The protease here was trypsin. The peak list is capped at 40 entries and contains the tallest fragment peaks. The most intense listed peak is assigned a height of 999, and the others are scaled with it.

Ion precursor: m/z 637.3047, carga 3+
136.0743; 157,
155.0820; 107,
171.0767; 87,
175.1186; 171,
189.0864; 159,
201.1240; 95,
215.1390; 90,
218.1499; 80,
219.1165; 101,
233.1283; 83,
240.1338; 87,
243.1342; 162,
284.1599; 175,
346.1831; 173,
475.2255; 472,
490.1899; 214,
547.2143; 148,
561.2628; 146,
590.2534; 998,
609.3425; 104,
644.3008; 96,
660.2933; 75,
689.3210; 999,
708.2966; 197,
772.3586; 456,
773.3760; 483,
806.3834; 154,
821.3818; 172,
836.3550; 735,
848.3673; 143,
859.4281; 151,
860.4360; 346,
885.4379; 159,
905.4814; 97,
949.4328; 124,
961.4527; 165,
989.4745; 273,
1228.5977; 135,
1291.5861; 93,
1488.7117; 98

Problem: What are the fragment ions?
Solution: 175.1186 -> y(1); 346.1831 -> y(3); 475.2255 -> y(4); 590.2534 -> y(5); 689.3210 -> y(6); 836.3550 -> y(7); 949.4328 -> y(8); 1291.5861 -> y(12); 189.0864 -> b(2); 848.3673 -> b(9); 961.4527 -> b(10); 772.3586 -> y(7)-CH4SO; 885.4379 -> y(8)-CH4SO; 171.0767 -> b(2)-H2O; 284.1599 -> b(3)-H2O; 155.0820 -> int. GP; 215.1390 -> int. TL; 490.1899 -> int. PYGGD; 136.0743 -> immonium Y

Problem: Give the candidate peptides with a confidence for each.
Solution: STLGPYGGDLLM[Oxidation]VDENGR
ID confidence: very strong